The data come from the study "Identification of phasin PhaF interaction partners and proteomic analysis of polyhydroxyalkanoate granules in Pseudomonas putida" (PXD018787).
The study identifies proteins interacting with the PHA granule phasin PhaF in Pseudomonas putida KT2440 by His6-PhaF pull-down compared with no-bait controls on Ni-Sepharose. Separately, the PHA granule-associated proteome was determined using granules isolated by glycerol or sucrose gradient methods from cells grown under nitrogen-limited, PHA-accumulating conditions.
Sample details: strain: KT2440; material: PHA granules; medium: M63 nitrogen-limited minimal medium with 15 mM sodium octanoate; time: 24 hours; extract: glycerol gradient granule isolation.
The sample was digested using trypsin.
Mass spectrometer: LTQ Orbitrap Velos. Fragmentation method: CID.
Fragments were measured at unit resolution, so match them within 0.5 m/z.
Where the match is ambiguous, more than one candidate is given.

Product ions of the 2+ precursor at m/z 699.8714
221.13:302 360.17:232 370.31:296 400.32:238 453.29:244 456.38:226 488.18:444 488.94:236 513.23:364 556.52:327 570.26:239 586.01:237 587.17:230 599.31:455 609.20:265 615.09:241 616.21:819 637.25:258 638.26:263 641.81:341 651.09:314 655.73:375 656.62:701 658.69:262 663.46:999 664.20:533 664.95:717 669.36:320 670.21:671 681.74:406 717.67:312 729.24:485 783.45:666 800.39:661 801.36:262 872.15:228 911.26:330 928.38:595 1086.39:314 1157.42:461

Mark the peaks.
[(360.17, "y4"), (400.32, "b4"), (453.29, "b5-H2O"), (488.18, "y5"), (570.26, "y12-H2O^2+"), (599.31, "b6"), (615.09, "y13^2+"), (616.21, "y6"), (670.21, "b7"), (729.24, "y7"), (783.45, "b8"), (800.39, "y8"), (801.36, "y8 isotope"), (911.26, "b9"), (928.38, "y9"), (1086.39, "y11"), (1157.42, "y12")]

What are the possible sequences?
1. [Carbamidomethyl]-LAASAQALQQGGAR - fairly confident

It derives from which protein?
Esterase EstP (estP, Q88QS0), residues 178 to 191.

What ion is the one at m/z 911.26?
m/z 911.26 is identified as b9, representing the first 9 residues (LAASAQALQ), charge 1+.

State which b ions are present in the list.
b4, b6, b7, b8 and b9.

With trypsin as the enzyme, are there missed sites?
Missed cleavages: none.